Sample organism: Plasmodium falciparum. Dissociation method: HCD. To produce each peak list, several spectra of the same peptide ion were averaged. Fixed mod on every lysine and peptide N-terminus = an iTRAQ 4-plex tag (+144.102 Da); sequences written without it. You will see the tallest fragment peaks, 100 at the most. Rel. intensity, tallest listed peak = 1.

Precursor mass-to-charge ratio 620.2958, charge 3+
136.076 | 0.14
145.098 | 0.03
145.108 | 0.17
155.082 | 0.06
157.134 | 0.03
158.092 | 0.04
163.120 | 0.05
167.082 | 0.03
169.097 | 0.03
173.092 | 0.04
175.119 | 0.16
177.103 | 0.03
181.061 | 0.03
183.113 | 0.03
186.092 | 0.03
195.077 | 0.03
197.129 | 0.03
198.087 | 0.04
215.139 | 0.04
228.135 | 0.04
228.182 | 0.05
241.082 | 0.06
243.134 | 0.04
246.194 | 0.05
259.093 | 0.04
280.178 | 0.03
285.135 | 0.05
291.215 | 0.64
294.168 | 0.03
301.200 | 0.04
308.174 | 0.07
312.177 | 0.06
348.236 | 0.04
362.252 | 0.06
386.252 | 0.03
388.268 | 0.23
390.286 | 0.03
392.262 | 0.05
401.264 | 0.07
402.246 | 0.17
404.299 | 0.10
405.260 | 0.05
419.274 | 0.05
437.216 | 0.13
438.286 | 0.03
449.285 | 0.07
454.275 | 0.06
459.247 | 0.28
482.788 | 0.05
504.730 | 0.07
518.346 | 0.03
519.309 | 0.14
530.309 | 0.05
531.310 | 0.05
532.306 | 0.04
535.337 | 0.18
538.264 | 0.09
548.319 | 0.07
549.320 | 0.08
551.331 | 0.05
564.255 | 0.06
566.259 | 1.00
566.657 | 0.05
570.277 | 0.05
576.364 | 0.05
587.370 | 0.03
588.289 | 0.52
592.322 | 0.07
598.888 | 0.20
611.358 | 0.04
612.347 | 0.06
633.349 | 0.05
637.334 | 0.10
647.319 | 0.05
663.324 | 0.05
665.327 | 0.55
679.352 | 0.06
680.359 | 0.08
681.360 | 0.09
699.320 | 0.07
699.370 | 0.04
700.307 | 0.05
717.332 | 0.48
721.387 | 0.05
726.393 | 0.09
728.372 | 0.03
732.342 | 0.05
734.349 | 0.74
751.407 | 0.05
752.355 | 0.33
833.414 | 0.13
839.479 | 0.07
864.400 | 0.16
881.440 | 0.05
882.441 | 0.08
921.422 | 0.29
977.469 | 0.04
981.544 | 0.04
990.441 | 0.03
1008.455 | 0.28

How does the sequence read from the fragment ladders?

The precursor is at m/z 620.2958, its charge is 3+, and its neutral mass is 1857.866 Da.

Reading from the C-terminal end, the y series starts at water plus a proton (19.018):
y1 175.119: +156.101 = R
y2 312.177: +137.058 = H
y3 459.247: +147.070 = F
y4 588.289: +129.042 = E
y5 717.332: +129.043 = E
y6 864.400: +147.068 = F
y7 921.422: +57.022 = G
y8 1008.455: +87.033 = S
What is left from the last y ion to MH+: 850.42 = unidentified residues

Starting from a proton (1.007), the b series reads from the N-terminus:
b1 308.174: +307.167 = Y with the terminal +144.10
b2 437.216: +129.042 = E
b3 566.259: +129.043 = E
b4 665.327: +99.068 = V
b5 752.355: +87.028 = S

Between the cleavages of b 752.355 and y 1008.455, by the precursor mass: 99.07 = V

With a calculated mass of 1857.866 Da, YEEVSVSGFEEFHR is the matched peptide.

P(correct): 99%
Peak labels: Imm-Y = 136.076, tag ion = 145.108, y1-17 = 158.092, y1 = 175.119, int. EE-18 = 241.082, int. EE = 259.093, a1 = 280.178, int. FH = 285.135, y2-18 = 294.168, b1 = 308.174, y2 = 312.177, b2 = 437.216, y3 = 459.247, y8(2+) = 504.730, a3 = 538.264, b3 = 566.259, y4-18 = 570.277, y4 = 588.289, a4 = 637.334, y11(2+) = 647.319, b4 = 665.327, y5-18 = 699.320, y5-17 = 700.307, y5 = 717.332, b5-18 = 734.349, b5 = 752.355, b6-18 = 833.414, y6 = 864.400, y7 = 921.422, b8-18 = 977.469, y8-18 = 990.441, y8 = 1008.455